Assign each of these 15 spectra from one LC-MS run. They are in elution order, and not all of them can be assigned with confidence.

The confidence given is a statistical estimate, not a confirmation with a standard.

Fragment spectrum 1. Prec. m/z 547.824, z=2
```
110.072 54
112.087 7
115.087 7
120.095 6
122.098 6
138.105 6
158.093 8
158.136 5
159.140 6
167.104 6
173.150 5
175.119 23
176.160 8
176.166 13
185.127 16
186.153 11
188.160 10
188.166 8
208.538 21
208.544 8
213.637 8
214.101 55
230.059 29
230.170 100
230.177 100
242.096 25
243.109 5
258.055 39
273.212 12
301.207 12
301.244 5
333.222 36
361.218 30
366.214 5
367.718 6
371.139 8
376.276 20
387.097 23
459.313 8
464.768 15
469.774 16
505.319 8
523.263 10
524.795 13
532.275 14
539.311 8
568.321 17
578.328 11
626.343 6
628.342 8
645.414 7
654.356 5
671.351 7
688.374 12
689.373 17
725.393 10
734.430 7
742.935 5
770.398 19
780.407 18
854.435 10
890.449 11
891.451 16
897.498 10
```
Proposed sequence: none found
Measured neutral mass: 1093.633 Da

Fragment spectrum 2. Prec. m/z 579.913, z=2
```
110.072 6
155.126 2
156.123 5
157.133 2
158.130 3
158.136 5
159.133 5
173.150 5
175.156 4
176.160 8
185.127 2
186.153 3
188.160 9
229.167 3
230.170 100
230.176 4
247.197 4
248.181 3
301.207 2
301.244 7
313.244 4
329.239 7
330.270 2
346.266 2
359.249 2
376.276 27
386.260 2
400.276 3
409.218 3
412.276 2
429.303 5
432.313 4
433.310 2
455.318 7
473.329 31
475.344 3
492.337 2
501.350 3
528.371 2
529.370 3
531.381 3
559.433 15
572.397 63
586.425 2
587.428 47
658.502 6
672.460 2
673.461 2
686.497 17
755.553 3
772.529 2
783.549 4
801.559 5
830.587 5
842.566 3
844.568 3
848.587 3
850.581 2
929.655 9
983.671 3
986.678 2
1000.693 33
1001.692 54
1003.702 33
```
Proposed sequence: no confident match
Measured neutral mass: 1157.811 Da

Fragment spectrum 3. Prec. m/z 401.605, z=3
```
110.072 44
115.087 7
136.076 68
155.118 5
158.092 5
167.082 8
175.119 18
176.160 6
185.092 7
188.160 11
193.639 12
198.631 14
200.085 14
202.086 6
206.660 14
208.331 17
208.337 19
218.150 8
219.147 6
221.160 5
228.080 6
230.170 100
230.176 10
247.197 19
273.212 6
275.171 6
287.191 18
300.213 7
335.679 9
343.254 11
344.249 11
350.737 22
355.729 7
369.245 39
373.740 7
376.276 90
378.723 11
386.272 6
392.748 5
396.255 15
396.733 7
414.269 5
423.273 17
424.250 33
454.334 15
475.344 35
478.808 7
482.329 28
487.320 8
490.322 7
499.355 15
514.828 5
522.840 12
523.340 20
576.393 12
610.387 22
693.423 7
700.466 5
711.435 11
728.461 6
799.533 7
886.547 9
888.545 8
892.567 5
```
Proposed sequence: no confident match
Measured neutral mass: 1201.793 Da

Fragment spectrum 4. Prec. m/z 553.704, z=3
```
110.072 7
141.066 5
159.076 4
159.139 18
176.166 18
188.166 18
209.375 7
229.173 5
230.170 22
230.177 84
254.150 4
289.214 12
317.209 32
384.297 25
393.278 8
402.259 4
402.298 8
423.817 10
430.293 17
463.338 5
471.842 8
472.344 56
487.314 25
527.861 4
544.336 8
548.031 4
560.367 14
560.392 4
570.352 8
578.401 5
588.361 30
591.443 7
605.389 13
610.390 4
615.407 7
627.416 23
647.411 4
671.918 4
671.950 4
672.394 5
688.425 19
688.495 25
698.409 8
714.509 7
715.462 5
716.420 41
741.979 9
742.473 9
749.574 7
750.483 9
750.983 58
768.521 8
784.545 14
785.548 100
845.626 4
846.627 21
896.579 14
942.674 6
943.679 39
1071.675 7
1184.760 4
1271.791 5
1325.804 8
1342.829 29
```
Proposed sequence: no confident match
Measured neutral mass: 1658.090 Da

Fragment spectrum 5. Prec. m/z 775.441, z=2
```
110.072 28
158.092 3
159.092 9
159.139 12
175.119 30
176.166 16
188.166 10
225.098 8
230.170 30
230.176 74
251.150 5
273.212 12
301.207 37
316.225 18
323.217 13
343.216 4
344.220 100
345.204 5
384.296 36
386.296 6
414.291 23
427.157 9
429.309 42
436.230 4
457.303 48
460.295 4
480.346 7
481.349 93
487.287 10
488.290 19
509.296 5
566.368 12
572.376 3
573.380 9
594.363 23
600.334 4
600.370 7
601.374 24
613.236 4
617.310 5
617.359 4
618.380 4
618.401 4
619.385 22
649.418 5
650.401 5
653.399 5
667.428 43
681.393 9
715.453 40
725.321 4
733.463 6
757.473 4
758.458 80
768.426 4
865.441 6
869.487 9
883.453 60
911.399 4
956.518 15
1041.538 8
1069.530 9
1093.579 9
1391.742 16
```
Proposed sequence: unassigned
Measured neutral mass: 1548.867 Da

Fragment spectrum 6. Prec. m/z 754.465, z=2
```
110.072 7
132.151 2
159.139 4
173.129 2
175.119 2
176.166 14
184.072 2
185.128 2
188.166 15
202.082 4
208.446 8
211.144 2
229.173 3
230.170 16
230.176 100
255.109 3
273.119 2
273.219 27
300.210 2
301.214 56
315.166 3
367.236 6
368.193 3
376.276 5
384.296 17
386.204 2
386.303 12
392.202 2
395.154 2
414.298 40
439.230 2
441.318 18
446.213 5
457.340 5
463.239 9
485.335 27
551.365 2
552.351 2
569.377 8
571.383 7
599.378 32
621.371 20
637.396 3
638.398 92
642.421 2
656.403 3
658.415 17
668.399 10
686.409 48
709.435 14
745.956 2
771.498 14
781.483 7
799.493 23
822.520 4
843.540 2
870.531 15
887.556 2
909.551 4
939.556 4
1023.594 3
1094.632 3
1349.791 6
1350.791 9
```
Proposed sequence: none found
Measured neutral mass: 1506.915 Da

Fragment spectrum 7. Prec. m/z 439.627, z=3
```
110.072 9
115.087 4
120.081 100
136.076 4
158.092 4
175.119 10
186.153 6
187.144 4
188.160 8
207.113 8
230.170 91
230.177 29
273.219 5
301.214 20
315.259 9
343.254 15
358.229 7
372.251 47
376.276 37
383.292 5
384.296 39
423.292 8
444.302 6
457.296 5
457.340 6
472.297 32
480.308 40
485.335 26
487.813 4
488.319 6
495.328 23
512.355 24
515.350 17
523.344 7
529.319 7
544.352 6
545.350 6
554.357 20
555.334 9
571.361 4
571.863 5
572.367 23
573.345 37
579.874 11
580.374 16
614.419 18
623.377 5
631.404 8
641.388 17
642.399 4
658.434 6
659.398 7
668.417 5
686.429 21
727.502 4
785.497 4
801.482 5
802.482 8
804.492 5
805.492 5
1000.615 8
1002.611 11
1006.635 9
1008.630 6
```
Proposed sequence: [TMT6plex]-LETLVRK[TMT6plex] (confidence 0.95)
Molecular formula: C54[13C]8H111N13[15N]2O15 | Intensity explained: 34% | Backbone bonds with an ion: 6 of 6 | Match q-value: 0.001 | Measured neutral mass: 1315.859 Da
Annotation:
230.170: intact tag
315.259: a1+
343.254: b1+
376.276: y1+
423.292: y5++
444.302: a2+
472.297: b2+
487.813: y6++
515.350: y2-NH3+
545.350: a3+
555.334: b3-H2O+
573.345: b3+
614.419: y3-NH3+
658.434: a4+
668.417: b4-H2O+
686.429: b4+
727.502: y4-NH3+
785.497: b5+

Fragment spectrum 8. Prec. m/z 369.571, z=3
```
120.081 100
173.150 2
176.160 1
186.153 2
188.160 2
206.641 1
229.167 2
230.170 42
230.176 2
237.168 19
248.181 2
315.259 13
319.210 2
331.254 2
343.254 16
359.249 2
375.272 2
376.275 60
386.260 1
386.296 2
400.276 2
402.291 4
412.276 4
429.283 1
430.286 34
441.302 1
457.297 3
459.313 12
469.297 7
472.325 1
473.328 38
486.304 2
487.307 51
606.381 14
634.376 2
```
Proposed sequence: none found
Measured neutral mass: 1105.691 Da

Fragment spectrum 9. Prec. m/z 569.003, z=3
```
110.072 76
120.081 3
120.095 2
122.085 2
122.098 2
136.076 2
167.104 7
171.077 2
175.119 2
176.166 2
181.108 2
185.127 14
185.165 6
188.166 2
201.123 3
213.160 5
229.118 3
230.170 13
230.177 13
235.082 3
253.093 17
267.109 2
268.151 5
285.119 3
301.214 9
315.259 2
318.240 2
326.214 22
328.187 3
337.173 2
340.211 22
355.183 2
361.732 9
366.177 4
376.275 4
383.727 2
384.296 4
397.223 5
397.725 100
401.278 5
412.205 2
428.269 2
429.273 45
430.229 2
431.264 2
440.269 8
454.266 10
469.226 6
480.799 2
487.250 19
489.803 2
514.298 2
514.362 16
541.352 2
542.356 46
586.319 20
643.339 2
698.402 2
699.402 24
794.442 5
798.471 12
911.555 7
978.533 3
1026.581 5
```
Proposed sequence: unidentified
Measured neutral mass: 1703.987 Da

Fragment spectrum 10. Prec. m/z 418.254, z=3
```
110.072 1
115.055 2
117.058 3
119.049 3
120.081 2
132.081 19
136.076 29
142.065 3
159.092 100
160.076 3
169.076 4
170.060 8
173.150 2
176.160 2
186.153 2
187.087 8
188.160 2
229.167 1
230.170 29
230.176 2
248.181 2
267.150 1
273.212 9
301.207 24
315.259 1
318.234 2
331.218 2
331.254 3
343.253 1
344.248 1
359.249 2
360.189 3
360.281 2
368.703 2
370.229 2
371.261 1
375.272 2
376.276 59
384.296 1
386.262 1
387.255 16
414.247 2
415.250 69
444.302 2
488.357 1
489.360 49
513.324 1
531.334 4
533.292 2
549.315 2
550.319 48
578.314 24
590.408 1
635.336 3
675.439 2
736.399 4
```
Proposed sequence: no confident match
Measured neutral mass: 1251.740 Da

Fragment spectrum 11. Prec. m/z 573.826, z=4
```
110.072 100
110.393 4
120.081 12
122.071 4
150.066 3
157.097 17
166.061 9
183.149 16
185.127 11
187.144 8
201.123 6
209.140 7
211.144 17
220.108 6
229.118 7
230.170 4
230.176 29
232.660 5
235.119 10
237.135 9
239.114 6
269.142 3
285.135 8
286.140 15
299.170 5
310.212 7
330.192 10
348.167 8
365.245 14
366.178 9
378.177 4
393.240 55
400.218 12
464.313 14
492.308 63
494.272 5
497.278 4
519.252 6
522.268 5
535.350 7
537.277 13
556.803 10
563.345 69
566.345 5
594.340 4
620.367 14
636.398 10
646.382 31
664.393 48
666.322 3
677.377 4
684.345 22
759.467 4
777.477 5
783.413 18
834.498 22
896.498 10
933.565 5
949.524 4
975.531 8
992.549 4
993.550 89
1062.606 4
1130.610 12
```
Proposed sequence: not identified
Measured neutral mass: 2291.275 Da

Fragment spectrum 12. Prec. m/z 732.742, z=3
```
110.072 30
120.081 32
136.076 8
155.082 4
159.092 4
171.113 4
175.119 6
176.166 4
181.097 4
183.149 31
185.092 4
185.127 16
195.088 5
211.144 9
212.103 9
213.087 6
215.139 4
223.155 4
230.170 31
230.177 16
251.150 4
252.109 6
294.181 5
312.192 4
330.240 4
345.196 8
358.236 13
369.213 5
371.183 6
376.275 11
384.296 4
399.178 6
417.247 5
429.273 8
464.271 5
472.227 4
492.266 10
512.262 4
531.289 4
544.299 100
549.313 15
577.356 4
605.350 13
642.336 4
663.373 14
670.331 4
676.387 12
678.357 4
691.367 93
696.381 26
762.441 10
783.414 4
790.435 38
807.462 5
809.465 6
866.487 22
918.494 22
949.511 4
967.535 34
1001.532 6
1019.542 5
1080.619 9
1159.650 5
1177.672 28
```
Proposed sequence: unknown
Measured neutral mass: 2195.204 Da

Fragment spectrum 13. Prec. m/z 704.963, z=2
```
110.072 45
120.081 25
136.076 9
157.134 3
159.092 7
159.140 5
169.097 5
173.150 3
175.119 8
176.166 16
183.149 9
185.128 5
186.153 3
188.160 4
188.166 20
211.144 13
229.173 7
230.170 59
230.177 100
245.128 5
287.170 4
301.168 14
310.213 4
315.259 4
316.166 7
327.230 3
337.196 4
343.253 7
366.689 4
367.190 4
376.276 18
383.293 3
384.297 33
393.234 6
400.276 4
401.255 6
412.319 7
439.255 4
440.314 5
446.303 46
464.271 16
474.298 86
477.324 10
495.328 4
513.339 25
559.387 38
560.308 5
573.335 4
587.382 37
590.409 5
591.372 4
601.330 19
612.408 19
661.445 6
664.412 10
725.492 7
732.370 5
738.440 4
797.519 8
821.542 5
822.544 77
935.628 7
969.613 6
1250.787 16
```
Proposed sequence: not identified
Measured neutral mass: 1407.911 Da

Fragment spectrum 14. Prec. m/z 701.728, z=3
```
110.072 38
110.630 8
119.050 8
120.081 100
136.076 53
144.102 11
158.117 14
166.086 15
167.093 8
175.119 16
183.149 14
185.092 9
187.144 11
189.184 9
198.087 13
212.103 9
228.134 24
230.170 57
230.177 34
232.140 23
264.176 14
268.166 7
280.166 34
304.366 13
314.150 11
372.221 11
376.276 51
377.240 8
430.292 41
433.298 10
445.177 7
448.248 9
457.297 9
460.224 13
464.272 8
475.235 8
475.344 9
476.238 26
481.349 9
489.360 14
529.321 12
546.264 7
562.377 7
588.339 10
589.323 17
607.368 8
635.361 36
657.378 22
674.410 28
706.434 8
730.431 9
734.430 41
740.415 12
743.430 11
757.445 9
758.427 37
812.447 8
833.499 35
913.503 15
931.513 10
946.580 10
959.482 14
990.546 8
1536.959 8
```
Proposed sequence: unidentified
Measured neutral mass: 2102.162 Da

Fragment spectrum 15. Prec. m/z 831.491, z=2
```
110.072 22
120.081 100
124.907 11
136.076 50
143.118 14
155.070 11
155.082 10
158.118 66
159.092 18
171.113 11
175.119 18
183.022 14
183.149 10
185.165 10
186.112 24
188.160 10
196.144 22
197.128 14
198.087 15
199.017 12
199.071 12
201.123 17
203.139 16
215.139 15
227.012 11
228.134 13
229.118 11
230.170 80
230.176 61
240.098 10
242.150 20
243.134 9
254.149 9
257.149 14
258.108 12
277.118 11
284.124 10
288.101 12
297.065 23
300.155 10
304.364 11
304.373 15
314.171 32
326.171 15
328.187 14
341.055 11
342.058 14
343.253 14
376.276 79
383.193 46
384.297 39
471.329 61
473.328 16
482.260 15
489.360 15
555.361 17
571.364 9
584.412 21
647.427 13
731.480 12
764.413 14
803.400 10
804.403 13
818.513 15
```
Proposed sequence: unassigned
Measured neutral mass: 1660.967 Da

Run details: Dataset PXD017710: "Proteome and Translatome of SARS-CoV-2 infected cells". The sample was obtained from Homo sapiens. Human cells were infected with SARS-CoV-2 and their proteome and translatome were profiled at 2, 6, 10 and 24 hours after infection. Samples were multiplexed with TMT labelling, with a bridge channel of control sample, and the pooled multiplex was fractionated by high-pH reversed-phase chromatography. Conditions of this sample: run type: fraction series; material: cells; fraction: 7. Proteins were digested with trypsin. MS/MS on Q Exactive HF, fragmentation by HCD.